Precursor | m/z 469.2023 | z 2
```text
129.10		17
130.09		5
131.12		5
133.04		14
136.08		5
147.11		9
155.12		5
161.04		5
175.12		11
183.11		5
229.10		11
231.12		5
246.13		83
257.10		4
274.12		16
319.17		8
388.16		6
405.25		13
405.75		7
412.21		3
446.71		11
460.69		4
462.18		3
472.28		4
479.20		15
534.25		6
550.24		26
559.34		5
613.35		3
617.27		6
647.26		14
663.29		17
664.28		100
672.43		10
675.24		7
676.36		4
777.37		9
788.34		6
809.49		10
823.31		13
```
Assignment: C(cam)LNAC(cam)SGR
Assignment confidence: firm
Other contenders: none
Molecular formula: C34H60N14O13S2
Mass error: -0.6 ppm
Share of listed intensity explained: 60%
Bonds covered: 6 of 7
Protein's organism: Mus musculus
Residues whose order the peaks leave open: S6-G7
Marked peaks:
ion	m/z
y1	175.12
y3	319.17
y4	479.20
y5	550.24
y6	664.28
y7	777.37
b2	274.12
b3	388.16
y4-NH3	462.18
y6-NH3	647.26
a1	133.04
a2	246.13
precursor-NH3²⁺	460.69

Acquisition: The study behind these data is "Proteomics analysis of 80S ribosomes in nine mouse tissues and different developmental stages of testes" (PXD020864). The sample comes from Mus musculus. Recorded for this sample: material: brain; time: adult; extract: 80S ribosome (monosome) proteins. Digested with trypsin. Instrument used: Orbitrap Fusion Lumos. Fragmentation used: HCD.